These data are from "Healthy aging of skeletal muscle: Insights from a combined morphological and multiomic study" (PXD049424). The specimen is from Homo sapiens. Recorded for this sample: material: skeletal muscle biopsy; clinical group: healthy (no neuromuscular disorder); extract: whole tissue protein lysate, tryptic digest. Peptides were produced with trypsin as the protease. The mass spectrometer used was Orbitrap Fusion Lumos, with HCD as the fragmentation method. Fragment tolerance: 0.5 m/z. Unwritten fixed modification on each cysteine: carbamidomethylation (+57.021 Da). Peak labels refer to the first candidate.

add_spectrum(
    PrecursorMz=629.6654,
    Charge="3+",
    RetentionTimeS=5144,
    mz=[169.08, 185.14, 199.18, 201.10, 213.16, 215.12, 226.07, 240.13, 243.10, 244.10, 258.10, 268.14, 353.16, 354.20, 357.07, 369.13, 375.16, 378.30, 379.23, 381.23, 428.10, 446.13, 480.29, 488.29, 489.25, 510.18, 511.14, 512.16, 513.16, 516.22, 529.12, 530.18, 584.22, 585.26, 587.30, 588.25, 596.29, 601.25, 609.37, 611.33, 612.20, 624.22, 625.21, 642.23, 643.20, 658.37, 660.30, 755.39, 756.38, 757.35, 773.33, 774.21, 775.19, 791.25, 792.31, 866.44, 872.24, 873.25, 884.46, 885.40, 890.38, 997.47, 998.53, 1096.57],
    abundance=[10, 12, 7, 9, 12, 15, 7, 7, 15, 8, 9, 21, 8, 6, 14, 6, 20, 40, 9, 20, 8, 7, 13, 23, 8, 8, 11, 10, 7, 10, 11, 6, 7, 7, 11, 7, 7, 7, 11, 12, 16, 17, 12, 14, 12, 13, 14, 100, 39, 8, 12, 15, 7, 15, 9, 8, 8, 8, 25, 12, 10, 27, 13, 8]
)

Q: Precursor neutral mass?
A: M = (m/z − 1.00728) × 3 = 1885.974 Da.

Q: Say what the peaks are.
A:
375.16,y3
488.29,y4
587.30,y5
658.37,y6
755.39,y7
378.30,y7++
884.46,y8
997.47,y9
1096.57,y10
446.13,b4
660.30,b6
791.25,b7
890.38,b8
258.10,y2-H2O
866.44,y8-H2O
226.07,b2-H2O
428.10,b4-H2O
529.12,b5-H2O
773.33,b7-H2O
357.07,b3-H2O or y3-H2O
489.25,y4 isotope
756.38,y7 isotope
792.31,b7 isotope
885.40,y8 isotope
998.53,y9 isotope

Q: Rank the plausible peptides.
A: ENMATLMVLEPAVIVEK (probable)